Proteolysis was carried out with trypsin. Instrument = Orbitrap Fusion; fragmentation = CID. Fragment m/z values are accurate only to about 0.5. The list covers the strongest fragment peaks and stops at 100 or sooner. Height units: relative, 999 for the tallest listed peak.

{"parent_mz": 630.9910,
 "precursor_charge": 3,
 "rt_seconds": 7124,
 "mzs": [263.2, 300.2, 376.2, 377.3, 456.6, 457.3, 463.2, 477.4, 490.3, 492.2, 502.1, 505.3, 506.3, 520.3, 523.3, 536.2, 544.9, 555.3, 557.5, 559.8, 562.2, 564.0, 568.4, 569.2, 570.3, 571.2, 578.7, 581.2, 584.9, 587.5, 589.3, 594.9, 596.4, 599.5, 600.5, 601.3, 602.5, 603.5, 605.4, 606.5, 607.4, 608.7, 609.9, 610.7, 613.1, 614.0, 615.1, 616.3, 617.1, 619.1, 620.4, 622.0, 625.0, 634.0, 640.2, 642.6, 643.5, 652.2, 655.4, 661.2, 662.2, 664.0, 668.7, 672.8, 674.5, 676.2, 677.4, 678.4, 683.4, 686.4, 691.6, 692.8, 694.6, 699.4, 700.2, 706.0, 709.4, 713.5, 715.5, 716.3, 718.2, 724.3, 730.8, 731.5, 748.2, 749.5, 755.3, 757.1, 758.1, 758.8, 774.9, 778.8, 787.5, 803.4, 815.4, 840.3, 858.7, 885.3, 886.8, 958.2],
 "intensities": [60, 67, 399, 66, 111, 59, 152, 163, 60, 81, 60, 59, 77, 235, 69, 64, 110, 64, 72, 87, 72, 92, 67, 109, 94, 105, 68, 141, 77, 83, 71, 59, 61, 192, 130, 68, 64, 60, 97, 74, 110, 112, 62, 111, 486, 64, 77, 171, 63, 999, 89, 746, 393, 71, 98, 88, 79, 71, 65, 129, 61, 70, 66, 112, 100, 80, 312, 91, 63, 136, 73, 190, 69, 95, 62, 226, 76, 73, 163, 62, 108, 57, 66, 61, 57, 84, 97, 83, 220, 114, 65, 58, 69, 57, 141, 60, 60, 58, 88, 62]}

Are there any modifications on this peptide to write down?
Yes, record a TMT 6/10/11-plex tag on K15.

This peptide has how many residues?
15 amino acid residues.

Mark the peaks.
300.2 = b2, 376.2 = y1, 377.3 = y1 M+1, 463.2 = y2, 520.3 = y3 or y8^2, 599.5 = b10^2, 607.4 = y4, 625.0 = parent-H2O^3, 640.2 = b5, 677.4 = b12-H2O^2 or y5-NH3, 686.4 = b12^2, 749.5 = b14-H2O^2, 755.3 = b6

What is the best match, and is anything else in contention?
WLLLNDPEDTSSGSK(+229.16), probability 99%

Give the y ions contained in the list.
y1, y2 and y4.